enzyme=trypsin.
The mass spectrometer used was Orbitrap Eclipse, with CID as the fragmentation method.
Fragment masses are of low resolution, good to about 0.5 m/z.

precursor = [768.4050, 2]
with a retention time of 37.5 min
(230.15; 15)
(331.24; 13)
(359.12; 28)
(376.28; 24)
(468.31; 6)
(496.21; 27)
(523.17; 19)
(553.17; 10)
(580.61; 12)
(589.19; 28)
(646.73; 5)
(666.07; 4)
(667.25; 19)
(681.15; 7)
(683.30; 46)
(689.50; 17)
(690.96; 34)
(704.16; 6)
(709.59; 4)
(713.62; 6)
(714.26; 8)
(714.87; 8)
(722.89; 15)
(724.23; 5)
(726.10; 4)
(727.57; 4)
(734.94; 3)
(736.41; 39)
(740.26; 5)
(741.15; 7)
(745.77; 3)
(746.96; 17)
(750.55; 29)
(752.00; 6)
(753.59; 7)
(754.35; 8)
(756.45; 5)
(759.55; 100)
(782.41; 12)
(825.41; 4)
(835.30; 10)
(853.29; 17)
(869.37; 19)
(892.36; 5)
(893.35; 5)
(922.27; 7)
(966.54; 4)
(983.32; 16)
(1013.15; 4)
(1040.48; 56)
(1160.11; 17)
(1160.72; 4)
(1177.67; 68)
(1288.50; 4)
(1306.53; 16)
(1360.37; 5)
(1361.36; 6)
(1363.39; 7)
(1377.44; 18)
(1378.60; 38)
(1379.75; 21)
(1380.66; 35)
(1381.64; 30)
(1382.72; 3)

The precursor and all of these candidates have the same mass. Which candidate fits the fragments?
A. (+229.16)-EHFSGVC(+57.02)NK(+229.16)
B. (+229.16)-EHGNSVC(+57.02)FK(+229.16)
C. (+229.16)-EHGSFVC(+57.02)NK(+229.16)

B, that is, (+229.16)-EHGNSVC(+57.02)FK(+229.16). b and y ions matched to peaks: 9 for A, 18 for B and 10 for C.

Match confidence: secure, 99%
Fragment annotation:
a1 331.24
b1 359.12
y1 376.28
a2 468.31
b2 496.21
y2 523.17
b3 553.17
y8^2 589.19
b4 667.25
y3 683.30
b5 754.35
prec-18^2 759.55
y4 782.41
a6 825.41
b6-18 835.30
b6 853.29
y5 869.37
y6-17 966.54
y6 983.32
y7 1040.48
y8 1177.67